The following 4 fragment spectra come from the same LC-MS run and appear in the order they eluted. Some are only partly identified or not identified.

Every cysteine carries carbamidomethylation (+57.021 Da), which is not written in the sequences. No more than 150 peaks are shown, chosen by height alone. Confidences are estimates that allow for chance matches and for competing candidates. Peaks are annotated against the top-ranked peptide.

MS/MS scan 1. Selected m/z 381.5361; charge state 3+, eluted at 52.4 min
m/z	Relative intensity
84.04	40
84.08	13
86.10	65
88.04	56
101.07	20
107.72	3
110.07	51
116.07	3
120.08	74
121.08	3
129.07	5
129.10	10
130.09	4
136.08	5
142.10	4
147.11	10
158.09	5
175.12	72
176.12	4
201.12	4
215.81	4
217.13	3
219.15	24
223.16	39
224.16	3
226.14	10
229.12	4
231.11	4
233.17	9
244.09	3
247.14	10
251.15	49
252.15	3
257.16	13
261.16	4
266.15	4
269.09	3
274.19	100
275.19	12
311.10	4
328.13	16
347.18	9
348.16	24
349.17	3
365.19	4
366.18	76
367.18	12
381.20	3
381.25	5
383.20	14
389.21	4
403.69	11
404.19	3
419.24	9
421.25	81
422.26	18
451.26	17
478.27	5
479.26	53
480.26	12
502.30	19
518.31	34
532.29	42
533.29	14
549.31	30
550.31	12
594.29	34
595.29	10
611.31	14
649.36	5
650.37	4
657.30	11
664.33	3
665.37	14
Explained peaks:
mz,ion
175.12,y1
274.19,y2
421.25,y3
549.31,y4
664.33,y5
389.21,y6^2
251.15,b2
366.18,b3
479.26,b4
594.29,b5
158.09,y1-17
257.16,y2-17
532.29,y4-17
348.16,b3-18
223.16,a2
451.26,a4
201.12,int. IN(deam)-28
219.15,int. FV-28
229.12,int. IN(deam)
244.09,int. DQ
247.14,int. FV
84.04,imm. Q-17
86.10,imm. L/I
88.04,imm. D
101.07,imm. Q
110.07,imm. H
120.08,imm. F
121.08,imm. F M+1
176.12,y1 M+1
224.16,a2 M+1
252.15,b2 M+1
275.19,y2 M+1
349.17,b3-18 M+1
367.18,b3 M+1
422.26,y3 M+1
480.26,b4 M+1
533.29,y4-17 M+1
550.31,y4 M+1
595.29,b5 M+1
Likeliest peptide: HIN(deam)IDQFVR, confident, 99%

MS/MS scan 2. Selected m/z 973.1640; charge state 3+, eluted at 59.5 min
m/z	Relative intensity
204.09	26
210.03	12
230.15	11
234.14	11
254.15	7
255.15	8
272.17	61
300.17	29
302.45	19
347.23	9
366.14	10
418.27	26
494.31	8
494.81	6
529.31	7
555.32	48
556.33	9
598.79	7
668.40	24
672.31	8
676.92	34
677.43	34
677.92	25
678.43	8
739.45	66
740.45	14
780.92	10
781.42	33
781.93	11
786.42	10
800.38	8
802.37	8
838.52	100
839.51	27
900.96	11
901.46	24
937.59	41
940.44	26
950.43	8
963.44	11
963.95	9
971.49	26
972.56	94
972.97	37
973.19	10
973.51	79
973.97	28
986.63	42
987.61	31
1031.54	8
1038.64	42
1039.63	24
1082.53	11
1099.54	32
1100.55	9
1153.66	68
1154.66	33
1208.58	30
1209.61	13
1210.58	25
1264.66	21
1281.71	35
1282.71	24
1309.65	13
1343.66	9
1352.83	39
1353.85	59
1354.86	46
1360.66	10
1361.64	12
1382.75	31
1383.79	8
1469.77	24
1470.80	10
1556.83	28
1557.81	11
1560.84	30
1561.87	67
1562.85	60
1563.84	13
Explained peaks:
mz,ion
234.14,y2
347.23,y3
418.27,y4
555.32,y5
668.40,y6
739.45,y7
838.52,y8
937.59,y9
1038.64,y10
1153.66,y11
1281.71,y12
1382.75,y13
1469.77,y14
1556.83,y15
300.17,b2
529.31,b4
786.42,b6
971.49,b8
1099.54,b9
1360.66,b12
1264.66,y12-17
900.96,y18-17^2
1082.53,b9-17
598.79,b11-17^2
1343.66,b12-17
672.31,b12-17^2
272.17,a2
230.15,int. TK
556.33,y5 M+1
740.45,y7 M+1
839.51,y8 M+1
901.46,y18-17^2 M+1
1100.55,b9 M+1
1154.66,y11 M+1
1282.71,y12 M+1
Likeliest peptide: WITKQ(deam)QNAQGGFSSTQDTVVALHALSK isolated at M+1, possible, 45%; or WITKQQ(deam)NAQ(deam)GGFSSTQDTVVALHALSK, unlikely, 15%; or WITKQ(deam)QNAQ(deam)GGFSSTQDTVVALHALSK, unlikely, 15%

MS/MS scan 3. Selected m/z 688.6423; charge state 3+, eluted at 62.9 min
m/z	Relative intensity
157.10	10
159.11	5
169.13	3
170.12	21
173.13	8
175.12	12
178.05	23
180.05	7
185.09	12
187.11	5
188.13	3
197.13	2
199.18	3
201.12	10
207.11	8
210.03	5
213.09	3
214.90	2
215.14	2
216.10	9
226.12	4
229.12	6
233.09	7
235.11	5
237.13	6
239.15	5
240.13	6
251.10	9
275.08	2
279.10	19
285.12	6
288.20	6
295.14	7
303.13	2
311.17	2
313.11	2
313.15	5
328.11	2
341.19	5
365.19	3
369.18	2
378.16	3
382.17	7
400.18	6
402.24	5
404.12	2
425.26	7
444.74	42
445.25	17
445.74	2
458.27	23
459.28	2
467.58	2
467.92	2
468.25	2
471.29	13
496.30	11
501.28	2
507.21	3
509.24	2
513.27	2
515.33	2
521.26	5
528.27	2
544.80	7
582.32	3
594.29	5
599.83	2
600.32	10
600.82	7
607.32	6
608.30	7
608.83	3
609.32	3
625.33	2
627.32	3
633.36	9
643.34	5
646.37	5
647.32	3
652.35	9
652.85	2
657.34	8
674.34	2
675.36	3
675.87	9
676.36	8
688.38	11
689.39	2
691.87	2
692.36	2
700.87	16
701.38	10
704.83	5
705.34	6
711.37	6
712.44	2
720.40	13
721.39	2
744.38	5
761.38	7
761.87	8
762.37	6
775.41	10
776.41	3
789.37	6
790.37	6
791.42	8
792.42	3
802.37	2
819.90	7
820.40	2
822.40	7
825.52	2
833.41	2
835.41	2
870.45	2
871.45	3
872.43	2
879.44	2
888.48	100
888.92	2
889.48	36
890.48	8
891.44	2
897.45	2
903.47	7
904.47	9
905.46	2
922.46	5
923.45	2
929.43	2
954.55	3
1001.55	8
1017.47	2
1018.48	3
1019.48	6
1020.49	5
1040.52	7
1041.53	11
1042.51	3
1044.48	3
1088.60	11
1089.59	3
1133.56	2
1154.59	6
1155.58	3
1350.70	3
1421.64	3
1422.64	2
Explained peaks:
mz,ion
175.12,y1
458.27,y4
674.34,y6
775.41,y7
922.46,y8
213.09,b2
328.11,b3
904.47,y8-18
185.09,a2
459.28,y4 M+1
776.41,y7 M+1
Likeliest peptide: N(deam)PDADKGPWCFTTDPSVR, possible, 50%

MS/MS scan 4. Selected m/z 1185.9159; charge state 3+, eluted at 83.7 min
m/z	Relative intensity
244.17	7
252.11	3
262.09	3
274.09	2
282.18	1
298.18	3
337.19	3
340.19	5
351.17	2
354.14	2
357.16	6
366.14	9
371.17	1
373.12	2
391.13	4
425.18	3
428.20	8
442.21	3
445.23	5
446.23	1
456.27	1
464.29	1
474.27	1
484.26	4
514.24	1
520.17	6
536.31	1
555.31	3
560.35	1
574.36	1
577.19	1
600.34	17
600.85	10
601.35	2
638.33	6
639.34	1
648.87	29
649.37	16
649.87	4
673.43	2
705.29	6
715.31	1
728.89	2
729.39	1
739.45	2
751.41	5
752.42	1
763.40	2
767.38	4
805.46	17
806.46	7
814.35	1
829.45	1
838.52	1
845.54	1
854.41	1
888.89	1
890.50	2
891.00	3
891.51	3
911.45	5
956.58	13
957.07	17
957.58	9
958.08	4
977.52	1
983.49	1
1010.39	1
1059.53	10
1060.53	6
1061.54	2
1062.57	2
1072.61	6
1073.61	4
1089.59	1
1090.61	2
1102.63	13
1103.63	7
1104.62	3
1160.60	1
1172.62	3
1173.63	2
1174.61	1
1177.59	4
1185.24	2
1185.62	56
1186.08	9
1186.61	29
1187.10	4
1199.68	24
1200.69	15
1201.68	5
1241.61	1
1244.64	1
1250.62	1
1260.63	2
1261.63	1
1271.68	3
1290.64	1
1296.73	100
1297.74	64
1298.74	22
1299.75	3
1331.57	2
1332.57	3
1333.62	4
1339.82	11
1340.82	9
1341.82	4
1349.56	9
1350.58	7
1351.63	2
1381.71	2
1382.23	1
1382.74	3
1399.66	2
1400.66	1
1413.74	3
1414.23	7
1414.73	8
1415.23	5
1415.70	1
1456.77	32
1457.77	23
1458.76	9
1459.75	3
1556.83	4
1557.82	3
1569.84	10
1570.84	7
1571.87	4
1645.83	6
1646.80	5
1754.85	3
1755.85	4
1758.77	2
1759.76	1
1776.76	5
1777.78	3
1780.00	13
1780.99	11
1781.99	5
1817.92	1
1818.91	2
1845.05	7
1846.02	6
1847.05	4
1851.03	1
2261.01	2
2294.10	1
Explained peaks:
mz,ion
805.46,y7
1102.63,y10
1199.68,y11
600.34,y11^2
1296.73,y12
648.87,y12^2
1456.77,y13
728.89,y13^2
1569.84,y14
1780.00,y16
890.50,y16^2
1851.03,y17
262.09,b2
391.13,b3
520.17,b4
577.19,b5
705.29,b6
1010.39,b8
1349.56,b11
1776.76,b15
888.89,b15^2
373.12,b3-18
715.31,b12-17^2
1758.77,b15-18
282.18,int. API
298.18,int. PSI
340.19,int. PEL
357.16,int. PVC
371.17,int. ICP
428.20,int. PVCA
442.21,int. CAPI
484.26,int. PIIC
536.31,int. PELPV
638.33,int. PVCAPI
600.85,y11^2 M+1
601.35,y11^2 M+2
649.37,y12^2 M+1
649.87,y12^2 M+2
729.39,y13^2 M+1
806.46,y7 M+1
891.00,y16^2 M+1
891.51,y16^2 M+2
1103.63,y10 M+1
1200.69,y11 M+1
1201.68,y11 M+2
1297.74,y12 M+1
1298.74,y12 M+2
1299.75,y12 M+3
1457.77,y13 M+1
1570.84,y14 M+1
1759.76,b15-18 M+1
1777.78,b15 M+1
1780.99,y16 M+1
1781.99,y16 M+2
Likeliest peptide: CTEEGKW(diox)SPELPVCAPIICPPPSIPTFATLR, probable, 85%

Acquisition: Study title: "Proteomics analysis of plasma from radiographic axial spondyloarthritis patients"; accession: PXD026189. Species: Homo sapiens. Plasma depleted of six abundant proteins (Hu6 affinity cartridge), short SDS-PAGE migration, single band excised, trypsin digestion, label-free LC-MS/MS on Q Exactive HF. Recorded for this sample: material: depleted plasma; treatment: adalimumab; clinical group: axial spondyloarthritis, non-responder. Proteolysis: trypsin. Instrument for these spectra: Q Exactive HF.